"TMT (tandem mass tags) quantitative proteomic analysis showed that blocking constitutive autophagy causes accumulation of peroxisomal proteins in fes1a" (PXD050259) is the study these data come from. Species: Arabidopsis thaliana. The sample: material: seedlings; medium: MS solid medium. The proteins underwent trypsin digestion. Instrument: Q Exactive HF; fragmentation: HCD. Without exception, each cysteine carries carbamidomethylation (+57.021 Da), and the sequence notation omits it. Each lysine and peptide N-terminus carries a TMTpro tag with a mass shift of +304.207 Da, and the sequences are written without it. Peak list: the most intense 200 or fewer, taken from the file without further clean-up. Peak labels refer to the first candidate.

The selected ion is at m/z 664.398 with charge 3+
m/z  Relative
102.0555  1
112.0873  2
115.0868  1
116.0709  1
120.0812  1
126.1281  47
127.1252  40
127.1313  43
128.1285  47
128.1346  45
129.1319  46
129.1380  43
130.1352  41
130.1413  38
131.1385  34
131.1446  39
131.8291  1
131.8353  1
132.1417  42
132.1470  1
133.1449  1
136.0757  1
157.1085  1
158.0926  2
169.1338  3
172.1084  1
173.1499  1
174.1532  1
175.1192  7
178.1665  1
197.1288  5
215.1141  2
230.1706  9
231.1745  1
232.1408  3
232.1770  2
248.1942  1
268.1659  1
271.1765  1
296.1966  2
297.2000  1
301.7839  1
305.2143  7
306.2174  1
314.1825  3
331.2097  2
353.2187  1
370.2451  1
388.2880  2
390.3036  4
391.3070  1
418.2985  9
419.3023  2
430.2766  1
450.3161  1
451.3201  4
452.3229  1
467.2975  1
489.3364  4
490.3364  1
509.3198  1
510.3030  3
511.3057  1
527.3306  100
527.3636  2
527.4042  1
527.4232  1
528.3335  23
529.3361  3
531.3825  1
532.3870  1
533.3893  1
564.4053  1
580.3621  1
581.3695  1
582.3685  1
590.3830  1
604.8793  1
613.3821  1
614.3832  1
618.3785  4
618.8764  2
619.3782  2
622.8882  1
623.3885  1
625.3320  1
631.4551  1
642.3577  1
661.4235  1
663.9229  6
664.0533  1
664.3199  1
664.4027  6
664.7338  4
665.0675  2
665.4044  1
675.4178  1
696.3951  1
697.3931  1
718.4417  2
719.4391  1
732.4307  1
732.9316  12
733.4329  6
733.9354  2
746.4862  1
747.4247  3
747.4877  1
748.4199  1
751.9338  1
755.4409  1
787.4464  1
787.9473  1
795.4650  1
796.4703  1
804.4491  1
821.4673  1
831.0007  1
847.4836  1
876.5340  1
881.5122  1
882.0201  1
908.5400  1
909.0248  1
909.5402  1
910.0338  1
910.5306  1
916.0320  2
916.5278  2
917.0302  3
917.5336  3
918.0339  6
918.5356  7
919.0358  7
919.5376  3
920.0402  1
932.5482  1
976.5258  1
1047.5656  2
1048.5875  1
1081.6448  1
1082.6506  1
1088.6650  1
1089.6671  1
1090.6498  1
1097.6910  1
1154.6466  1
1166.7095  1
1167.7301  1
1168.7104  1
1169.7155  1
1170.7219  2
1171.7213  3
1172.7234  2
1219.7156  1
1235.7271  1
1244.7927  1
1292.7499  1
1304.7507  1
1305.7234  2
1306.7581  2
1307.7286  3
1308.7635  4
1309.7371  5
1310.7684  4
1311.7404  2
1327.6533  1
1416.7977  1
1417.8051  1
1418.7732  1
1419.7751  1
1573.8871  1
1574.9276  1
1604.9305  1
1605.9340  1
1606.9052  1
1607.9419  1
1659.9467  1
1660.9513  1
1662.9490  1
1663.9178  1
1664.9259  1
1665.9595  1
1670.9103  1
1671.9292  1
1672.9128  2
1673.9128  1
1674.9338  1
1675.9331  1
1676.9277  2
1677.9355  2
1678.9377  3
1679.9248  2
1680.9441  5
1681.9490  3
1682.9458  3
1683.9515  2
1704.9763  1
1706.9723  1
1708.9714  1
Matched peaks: y1 +R (175.1192), y2 +G (232.1408), y3 +V (331.2097), y4 +V (430.2766), y5 +P (527.3306), y6 +D (642.3577), y7 +L (755.4409), y9++ +GK (622.8882), y11++ +EE (751.9338), y12 +A (1573.8871), y12++ (787.4464), b1 +L (418.2985), b2 +A (489.3364), b3 +E (618.3785), b4 +E (747.4247), b5 +G (804.4491), b7++ +KL (675.4178), b8++ +D (732.9316), b10++ +PV (831.0007), y1-H2O (157.1085), y1-NH3 (158.0926), y2-NH3 (215.1141), y3-NH3 (314.1825), y5-NH3 (510.3030), y6-NH3 (625.3320), y8-NH3 (1170.7219), b6-NH3 (1219.7156), a1 (390.3036), a3 (590.3830), p+++ (664.4027), int(PV-CO) (169.1338), int(PV) (197.1288), int(PVV) (296.1966), int(PVVG) (353.2187), int(EGK) (619.3782), int(KLD) (661.4235), int(GKLD) (718.4417), int(EEGK) (748.4199), immonium E (102.0555), immonium R-NH3 (112.0873), intact tag (305.2143), reporter (126.1281), reporter (127.1252), reporter (127.1313), reporter (128.1285), reporter (128.1346), reporter (129.1319), reporter (129.1380), reporter (130.1352), reporter (130.1413), reporter (131.1385), reporter (131.1446), reporter (132.1417), reporter (132.1470), reporter (133.1449), int(PVV) M+1 (297.2000), intact tag M+1 (306.2174), a1 M+1 (391.3070), b1 M+1 (419.3023), b2 M+1 (490.3364), y5-NH3 M+1 (511.3057), y9++ M+1 (623.3885), p+++ M+1 (664.7338), p+++ M+2 (665.0675), p+++ M+3 (665.4044), int(GKLD) M+1 (719.4391), b8++ M+1 (733.4329), b8++ M+2 (733.9354), y12++ M+1 (787.9473), y8-NH3 M+1 (1171.7213), y8-NH3 M+2 (1172.7234)
Suggested sequence: LAEEGKLDPVVGR 0.99
Calculated monoisotopic mass: 1990.1708 Da
Share of listed intensity explained: 78%
Cleavages seen: 12 of 12
Stretches of unproven order: none